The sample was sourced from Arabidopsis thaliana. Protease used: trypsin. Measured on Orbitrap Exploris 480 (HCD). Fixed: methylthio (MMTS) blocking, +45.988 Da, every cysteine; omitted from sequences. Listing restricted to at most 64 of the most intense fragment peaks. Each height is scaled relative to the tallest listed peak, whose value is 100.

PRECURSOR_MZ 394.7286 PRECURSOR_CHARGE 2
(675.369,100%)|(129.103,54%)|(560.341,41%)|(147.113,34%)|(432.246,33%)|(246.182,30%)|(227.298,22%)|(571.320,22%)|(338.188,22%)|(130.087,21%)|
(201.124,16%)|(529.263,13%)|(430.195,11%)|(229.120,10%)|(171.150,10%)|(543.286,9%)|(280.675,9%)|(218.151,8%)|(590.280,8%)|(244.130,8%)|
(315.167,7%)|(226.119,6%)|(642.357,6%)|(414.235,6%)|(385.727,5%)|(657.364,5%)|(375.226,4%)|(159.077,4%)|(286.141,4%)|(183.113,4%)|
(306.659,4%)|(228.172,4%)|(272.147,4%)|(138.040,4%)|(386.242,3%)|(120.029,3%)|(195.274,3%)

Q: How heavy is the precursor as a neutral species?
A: 787.443 Da [(m/z − 1.00728) × 2].

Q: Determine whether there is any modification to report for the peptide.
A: No, none.

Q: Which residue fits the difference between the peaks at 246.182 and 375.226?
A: Here the gap is 129.044, a match for glutamate (E) with its residue mass of 129.043.

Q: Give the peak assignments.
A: 147.11 y1, 246.18 y2, 375.23 y3, 432.25 y4, 560.34 y5, 280.68 y5++, 675.37 y6, 338.19 y6++, 229.12 b2, 414.24 b4, 543.29 b5, 272.15 b5++, 642.36 b6, 129.10 y1-H2O, 130.09 y1-NH3, 228.17 y2-H2O, 657.36 y6-H2O, 201.12 a2, 386.24 a4, 385.73 p-H2O++, 244.13 int. DK, 286.14 int. GEV, 315.17 int. KGE, 430.20 int. DKGE

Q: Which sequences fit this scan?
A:
1. IDKGEVK (0.99)